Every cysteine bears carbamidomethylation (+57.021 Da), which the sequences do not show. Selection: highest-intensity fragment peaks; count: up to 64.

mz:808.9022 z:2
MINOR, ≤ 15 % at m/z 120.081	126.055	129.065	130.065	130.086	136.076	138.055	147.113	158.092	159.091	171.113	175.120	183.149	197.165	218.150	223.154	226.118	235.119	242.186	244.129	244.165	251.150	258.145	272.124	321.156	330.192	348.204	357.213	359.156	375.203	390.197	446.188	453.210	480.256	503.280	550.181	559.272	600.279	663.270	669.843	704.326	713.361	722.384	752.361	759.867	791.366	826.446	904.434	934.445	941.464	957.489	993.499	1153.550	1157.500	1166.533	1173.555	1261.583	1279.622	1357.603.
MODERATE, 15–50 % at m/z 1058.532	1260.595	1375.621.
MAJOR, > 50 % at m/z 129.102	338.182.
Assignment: IKDSDTMILFDYR 99%
Elemental formula: C72H113N17O23S | Error: -1.1 ppm | Intensity explained: 57% | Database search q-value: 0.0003 | Neutral mass: 1615.790 Da
Ions assigned: imm F = 120.08, imm Y = 136.08, y1-NH3+ = 158.09, y1+ = 175.12, b2+ = 242.19, int(KD) = 244.13, y2-NH3+ = 321.16, y2+ = 338.18, b3+ = 357.21, int(KDSD) = 446.19, y3+ = 453.21, b5+ = 559.27, y4+ = 600.28, y5+ = 713.36, y12++ = 752.36, b7+ = 791.37, y6+ = 826.45, b8+ = 904.43, y7+ = 957.49, y8+ = 1058.53, y9+ = 1173.56, y10+ = 1260.60, b11+ = 1279.62, y11-H2O+ = 1357.60, y11+ = 1375.62

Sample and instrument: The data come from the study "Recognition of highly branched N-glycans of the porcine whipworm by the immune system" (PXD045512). Organism: Trichuris suis. Proteolysis was carried out with trypsin. The data come from Q Exactive.